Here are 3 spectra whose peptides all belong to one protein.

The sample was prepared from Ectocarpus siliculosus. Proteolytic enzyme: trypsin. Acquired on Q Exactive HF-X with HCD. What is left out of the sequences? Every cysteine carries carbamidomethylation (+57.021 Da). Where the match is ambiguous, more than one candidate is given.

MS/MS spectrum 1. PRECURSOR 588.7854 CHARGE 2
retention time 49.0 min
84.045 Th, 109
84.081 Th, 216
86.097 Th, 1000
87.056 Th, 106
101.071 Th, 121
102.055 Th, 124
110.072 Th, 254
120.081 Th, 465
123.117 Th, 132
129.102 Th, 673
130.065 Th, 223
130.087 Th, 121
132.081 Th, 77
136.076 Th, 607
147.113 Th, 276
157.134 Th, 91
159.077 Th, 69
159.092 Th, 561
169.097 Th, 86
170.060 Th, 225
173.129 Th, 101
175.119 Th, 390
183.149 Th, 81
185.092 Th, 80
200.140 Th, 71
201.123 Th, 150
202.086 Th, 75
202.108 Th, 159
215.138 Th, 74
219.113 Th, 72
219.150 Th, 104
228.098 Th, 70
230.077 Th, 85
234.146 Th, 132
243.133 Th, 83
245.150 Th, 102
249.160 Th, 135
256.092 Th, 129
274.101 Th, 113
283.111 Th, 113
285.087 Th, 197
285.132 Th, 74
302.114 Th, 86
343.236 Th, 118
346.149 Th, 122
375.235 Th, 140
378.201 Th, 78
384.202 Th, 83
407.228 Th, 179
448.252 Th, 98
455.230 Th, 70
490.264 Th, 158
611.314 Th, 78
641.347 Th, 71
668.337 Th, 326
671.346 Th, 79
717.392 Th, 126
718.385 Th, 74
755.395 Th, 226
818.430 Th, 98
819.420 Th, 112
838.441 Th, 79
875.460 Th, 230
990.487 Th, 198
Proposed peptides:
1. WDGTQVDLSR (confidence 0.99)
Peak identities:
immonium L/I	86.097
immonium W	159.092
y1	175.119
y8	875.460
y9	990.487
y4	490.264
y3	375.235
y6	717.392
immonium Q	101.071
immonium Q-NH3	84.045
b2	302.114

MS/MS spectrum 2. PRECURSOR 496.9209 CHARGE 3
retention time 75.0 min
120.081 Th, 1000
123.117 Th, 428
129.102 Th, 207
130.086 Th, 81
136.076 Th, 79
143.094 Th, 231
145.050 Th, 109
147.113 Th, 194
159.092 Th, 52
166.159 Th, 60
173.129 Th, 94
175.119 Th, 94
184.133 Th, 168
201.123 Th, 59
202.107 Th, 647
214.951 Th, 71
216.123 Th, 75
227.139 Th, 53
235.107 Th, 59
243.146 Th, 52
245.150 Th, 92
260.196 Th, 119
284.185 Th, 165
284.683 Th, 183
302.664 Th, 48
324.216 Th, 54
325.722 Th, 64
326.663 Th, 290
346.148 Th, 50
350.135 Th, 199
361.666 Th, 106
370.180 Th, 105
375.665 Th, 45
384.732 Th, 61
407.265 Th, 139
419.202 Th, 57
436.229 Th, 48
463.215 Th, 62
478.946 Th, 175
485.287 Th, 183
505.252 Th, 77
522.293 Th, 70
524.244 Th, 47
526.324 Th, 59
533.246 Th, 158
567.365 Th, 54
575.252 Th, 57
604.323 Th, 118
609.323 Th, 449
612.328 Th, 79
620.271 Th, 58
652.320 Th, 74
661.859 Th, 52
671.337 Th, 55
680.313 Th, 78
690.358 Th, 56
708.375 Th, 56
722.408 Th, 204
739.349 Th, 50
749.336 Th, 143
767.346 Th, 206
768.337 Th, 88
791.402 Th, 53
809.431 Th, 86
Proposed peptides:
1. FDRNFSISDFLK (confidence 0.99)
Peak identities:
immonium F	120.081
y5	609.323
y1-H2O	129.102
b6	767.346
y6	722.408
int SDF	350.135
y1	147.113
b4	533.246
b6-H2O	749.336
y3	407.265
y2	260.196
y7	809.431
y1-NH3	130.086
b5	680.313
a4	505.252
a5	652.320
y4	522.293
int ISDF	463.215
a2	235.107
b3	419.202
y11(2+)	671.337
a6	739.349
b6-NH3(2+)	375.665

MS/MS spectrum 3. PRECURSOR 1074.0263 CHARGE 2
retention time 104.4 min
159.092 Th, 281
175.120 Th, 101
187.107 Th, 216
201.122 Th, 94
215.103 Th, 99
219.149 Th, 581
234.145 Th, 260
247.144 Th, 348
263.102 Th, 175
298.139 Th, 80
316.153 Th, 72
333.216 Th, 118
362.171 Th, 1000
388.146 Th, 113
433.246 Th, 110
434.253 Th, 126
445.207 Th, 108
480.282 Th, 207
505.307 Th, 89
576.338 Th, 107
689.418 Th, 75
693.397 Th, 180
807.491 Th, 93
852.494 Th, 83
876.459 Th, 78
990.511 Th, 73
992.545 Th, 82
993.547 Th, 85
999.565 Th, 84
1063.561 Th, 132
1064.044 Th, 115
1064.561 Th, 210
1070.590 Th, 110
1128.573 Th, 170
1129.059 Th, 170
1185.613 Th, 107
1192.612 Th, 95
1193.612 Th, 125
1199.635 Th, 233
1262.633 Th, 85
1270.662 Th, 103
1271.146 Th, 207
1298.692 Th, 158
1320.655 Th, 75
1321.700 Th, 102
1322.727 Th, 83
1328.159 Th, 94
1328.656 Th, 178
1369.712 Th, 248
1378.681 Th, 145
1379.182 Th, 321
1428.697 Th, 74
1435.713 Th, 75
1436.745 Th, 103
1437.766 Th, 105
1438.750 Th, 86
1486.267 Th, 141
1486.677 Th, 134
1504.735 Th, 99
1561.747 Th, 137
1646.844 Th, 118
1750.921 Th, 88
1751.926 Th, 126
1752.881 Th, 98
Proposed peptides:
1. EAWNGGYAVEAFYLAASSLK (confidence 0.98)
Peak identities:
immonium W	159.092
y13	1369.712
y11	1199.635
y12	1298.692
y4	434.253
y16	1646.844
y10	1070.590
y6	576.338
y5	505.307
y9	999.565
y8	852.494
y7	689.418

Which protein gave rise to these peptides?
FAD linked oxidase domain-containing protein (Esi_0523_0007, D7G3R7).

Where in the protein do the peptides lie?
WDGTQVDLSR (218-227), EAWNGGYAVEAFYLAASSLK (291-310), FDRNFSISDFLK (361-372).

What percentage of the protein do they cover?
42 of 594 amino acid residues (7%).